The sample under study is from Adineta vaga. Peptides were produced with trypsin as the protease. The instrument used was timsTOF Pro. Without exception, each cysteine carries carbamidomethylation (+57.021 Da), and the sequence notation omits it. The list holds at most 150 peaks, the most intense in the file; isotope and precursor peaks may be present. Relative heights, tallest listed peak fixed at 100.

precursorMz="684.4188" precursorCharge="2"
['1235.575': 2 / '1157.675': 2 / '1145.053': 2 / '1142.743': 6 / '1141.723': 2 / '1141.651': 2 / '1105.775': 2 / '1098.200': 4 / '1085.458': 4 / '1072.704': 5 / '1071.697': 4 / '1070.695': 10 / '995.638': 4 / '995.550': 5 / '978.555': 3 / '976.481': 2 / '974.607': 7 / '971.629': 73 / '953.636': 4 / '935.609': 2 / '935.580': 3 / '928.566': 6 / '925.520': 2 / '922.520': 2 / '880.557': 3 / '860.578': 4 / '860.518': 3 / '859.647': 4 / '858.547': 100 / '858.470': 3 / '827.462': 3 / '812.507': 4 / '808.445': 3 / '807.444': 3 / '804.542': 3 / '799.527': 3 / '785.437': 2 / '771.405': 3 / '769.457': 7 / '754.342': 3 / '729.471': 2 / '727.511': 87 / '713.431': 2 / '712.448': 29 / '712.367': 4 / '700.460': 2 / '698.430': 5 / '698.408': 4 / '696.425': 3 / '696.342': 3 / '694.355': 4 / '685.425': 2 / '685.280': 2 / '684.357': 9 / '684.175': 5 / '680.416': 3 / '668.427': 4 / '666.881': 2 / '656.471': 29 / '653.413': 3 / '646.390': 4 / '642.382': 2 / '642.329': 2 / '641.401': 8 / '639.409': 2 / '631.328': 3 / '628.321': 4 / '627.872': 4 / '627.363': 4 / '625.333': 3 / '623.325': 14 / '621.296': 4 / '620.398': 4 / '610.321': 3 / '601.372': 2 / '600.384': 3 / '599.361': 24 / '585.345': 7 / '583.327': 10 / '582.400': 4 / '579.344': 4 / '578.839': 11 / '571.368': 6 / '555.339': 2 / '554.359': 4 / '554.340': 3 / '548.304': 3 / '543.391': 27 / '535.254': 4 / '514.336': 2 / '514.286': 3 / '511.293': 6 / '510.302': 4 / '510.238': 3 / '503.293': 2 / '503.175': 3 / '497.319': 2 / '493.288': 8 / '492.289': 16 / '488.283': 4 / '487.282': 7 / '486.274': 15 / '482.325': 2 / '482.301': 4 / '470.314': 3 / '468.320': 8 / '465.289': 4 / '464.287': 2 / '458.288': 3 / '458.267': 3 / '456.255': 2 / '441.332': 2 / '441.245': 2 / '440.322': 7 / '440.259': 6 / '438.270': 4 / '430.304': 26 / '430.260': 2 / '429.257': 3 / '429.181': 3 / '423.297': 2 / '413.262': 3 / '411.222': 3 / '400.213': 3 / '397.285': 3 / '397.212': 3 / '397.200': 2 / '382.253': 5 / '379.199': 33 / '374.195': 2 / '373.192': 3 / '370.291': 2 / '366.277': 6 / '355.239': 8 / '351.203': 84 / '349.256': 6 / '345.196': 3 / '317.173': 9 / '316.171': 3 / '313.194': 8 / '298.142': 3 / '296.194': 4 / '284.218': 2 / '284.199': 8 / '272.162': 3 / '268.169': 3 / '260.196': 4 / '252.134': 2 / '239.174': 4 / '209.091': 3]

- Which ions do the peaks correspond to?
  [(260.196, "y2 +IK"), (430.304, "y4 +GI"), (543.391, "y5 +L"), (656.471, "y6 +I"), (727.511, "y7 +A"), (858.547, "y8 +M"), (971.629, "y9 +L"), (1070.695, "y10 +V"), (1141.723, "y11 +A"), (571.368, "y11++"), (298.142, "b3 +EPA"), (397.212, "b4 +V"), (510.302, "b5 +L"), (712.367, "b7 +MA"), (995.550, "b10 +ILG"), (209.091, "b2-H2O"), (379.199, "b4-H2O"), (492.289, "b5-H2O"), (623.325, "b6-H2O"), (694.355, "b7-H2O"), (807.444, "b8-H2O"), (482.301, "a5"), (284.199, "int(AVL)"), (316.171, "int(LMA)"), (583.327, "int(PAVLMA)"), (493.288, "b5-H2O iso1"), (808.445, "b8-H2O iso1"), (1071.697, "y10 iso1")]

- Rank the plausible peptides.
  EPAVLMAILGIIK
Posterior probability: 99%

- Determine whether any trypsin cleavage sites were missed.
  No missed sites.

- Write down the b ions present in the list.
  b3, b4, b5, b7 and b10.